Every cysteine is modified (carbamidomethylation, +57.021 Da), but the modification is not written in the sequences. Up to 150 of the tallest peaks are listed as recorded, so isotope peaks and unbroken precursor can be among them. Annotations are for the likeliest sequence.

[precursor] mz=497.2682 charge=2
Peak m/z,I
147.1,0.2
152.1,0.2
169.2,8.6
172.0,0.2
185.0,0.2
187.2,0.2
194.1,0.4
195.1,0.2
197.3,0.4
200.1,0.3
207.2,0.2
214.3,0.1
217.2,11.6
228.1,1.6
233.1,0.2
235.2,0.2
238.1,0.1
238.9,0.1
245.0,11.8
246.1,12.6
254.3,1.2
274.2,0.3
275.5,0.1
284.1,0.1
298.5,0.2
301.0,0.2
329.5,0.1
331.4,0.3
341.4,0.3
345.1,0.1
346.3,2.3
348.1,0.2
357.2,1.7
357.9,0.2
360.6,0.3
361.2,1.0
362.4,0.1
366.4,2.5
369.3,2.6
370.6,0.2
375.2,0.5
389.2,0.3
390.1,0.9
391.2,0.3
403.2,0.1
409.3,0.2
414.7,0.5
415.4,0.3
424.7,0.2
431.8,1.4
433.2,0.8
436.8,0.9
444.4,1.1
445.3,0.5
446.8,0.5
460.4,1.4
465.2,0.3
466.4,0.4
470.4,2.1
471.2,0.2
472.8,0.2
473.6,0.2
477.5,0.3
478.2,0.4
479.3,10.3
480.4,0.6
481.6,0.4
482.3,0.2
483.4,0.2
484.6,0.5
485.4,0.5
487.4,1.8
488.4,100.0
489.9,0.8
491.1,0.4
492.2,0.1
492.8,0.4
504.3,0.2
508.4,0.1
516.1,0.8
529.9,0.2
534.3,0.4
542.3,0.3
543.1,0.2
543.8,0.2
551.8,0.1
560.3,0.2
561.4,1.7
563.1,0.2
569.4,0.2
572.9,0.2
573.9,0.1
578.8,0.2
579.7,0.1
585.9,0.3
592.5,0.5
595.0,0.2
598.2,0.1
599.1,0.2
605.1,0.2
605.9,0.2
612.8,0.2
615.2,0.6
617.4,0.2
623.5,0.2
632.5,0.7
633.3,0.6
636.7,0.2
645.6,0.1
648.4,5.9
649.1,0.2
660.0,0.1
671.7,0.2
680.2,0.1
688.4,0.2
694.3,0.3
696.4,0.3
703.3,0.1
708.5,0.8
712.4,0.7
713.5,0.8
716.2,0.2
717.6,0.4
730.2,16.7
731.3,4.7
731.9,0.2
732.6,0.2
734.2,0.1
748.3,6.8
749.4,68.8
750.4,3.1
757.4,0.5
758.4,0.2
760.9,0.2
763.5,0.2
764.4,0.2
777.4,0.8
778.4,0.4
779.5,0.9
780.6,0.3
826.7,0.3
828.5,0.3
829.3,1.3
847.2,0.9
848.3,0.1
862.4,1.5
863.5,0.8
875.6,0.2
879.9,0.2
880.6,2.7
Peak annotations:
ion	m/z
y(2) +VK	246.1
y(6)	648.4
y(7) +T	749.4
y(8) +M	880.6
b(2) +IM	245.0
b(3) +T	346.3
b(7)	748.3
y(7)-H2O^2	366.4
b(7)-H2O	730.2
a(2)	217.2
precursor-H2O^2	488.4
y(7) iso1	750.4
Peptide: IMTSTVDVK
Match confidence: 99%
Modified residues: none | Monoisotopic mass: 992.5212 Da | Share of listed intensity explained: 75% | Bonds covered: 4 of 8

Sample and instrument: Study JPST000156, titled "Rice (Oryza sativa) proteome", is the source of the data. The sample comes from Oryza sativa. Sample conditions: material: undifferentiated cultured cells; extract: tryptic digest. Proteins were subjected to digestion with trypsin. Spectrometer: LTQ Orbitrap. Fragments were measured at unit resolution, so match them within 0.5 m/z.